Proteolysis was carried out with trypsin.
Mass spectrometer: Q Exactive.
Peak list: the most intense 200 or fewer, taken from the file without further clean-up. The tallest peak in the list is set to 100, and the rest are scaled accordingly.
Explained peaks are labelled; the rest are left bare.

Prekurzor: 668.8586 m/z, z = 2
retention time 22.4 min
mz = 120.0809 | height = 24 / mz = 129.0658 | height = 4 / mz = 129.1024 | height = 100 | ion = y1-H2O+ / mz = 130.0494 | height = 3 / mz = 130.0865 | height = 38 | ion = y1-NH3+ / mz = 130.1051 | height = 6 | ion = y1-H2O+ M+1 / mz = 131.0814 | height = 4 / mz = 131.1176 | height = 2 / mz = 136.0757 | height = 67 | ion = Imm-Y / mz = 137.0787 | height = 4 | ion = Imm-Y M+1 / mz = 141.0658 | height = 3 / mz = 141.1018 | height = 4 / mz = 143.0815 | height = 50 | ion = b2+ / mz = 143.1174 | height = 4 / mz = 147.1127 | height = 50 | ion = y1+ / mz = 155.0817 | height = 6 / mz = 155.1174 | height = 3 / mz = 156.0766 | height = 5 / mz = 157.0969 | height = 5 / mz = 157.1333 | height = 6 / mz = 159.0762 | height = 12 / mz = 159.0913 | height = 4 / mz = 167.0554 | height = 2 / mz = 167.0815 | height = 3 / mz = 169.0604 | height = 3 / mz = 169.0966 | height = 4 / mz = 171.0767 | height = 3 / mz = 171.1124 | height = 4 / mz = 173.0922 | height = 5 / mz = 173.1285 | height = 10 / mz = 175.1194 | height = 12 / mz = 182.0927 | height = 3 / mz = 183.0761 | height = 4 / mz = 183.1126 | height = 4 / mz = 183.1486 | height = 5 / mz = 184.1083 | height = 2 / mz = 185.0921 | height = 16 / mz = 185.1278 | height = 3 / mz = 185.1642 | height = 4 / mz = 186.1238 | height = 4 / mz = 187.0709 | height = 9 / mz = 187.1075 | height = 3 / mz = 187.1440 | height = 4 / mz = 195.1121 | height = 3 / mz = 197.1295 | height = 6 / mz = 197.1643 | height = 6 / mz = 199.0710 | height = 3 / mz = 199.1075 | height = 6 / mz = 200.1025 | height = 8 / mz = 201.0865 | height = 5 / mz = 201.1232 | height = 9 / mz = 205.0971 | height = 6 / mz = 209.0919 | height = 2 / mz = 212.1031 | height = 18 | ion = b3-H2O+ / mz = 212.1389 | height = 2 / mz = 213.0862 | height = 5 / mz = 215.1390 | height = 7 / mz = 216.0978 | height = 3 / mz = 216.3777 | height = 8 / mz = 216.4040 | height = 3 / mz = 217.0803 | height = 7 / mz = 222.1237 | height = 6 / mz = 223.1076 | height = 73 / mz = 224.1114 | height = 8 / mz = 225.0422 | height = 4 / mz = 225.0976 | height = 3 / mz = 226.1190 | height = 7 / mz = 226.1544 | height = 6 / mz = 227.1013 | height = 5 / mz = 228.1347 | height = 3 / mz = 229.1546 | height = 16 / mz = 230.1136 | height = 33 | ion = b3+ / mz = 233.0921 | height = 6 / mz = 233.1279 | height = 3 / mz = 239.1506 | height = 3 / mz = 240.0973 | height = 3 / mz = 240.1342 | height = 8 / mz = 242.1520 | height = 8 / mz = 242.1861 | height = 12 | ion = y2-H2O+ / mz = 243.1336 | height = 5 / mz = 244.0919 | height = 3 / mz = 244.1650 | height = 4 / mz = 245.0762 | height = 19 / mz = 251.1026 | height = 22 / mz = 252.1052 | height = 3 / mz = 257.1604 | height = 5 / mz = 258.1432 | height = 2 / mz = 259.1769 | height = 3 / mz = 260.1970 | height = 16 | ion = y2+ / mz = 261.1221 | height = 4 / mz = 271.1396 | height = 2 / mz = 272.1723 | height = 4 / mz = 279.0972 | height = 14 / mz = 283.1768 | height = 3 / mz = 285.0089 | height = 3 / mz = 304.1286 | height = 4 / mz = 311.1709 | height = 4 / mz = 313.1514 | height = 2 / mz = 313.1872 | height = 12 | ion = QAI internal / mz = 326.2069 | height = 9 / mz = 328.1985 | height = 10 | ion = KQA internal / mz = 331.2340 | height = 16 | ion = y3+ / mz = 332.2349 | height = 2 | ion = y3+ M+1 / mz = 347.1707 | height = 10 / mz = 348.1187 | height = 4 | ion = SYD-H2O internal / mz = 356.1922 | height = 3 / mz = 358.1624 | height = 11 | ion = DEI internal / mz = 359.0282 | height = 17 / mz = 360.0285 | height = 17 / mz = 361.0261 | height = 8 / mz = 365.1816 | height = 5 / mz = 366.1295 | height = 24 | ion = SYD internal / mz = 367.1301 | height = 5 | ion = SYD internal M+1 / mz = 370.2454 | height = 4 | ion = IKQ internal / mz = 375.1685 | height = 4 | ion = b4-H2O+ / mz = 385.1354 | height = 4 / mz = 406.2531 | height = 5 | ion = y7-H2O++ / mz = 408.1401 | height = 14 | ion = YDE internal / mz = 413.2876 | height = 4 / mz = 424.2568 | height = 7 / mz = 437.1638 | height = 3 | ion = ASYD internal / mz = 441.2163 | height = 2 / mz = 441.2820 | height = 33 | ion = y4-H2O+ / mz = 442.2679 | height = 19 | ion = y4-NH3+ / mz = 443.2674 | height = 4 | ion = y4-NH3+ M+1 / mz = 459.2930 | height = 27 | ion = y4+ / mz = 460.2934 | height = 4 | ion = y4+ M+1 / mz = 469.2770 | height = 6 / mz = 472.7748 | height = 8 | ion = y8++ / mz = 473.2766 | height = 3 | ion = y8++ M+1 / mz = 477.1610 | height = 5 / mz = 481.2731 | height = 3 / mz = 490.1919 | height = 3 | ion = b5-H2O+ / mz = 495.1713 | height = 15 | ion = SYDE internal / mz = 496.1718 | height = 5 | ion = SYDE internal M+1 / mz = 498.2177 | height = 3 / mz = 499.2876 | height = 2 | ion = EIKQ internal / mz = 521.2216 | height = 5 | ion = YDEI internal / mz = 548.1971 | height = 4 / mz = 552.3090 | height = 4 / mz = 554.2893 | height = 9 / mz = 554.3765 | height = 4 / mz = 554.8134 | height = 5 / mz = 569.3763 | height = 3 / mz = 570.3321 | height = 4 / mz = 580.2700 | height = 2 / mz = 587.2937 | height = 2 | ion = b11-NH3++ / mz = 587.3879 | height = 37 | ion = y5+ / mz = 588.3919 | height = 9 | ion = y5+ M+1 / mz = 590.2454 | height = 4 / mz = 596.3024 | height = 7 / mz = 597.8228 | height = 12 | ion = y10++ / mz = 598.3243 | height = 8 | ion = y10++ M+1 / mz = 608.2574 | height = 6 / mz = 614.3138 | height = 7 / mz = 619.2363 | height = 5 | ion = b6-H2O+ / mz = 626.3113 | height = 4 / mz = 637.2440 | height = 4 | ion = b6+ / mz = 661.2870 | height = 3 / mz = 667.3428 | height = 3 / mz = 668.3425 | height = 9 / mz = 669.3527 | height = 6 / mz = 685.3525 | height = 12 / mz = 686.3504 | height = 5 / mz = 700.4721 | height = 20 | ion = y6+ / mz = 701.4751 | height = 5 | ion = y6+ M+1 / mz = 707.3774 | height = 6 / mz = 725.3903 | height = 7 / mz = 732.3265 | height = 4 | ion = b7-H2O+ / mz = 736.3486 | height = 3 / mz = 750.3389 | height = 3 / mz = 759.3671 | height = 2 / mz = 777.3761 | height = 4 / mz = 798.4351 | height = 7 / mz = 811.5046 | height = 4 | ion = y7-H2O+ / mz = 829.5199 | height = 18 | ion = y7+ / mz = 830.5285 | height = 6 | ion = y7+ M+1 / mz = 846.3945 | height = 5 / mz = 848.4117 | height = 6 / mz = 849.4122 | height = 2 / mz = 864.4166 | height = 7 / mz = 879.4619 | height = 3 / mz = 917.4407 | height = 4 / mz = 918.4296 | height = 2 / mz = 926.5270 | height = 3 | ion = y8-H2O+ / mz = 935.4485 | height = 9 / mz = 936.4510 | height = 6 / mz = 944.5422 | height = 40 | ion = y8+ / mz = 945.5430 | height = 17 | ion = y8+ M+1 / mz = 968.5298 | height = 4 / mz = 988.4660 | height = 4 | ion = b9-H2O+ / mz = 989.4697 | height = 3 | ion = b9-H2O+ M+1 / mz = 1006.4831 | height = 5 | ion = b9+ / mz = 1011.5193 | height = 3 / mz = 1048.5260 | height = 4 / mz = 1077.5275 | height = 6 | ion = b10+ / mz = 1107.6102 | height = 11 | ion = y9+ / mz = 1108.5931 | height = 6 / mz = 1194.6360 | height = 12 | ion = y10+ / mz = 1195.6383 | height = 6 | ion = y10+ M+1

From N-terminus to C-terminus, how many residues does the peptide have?
Residue count: 12.

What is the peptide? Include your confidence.
AASYDEIKQAIK (99%)

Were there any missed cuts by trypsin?
Uncut after K8; total 1.

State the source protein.
Glyceraldehyde-3-phosphate dehydrogenase (AA0117_g4733, A0A4Q4NLH0, Alternaria alternata), residues 290 to 301 (shared; other genes: 1).

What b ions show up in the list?
b2, b3, b6, b9 and b10.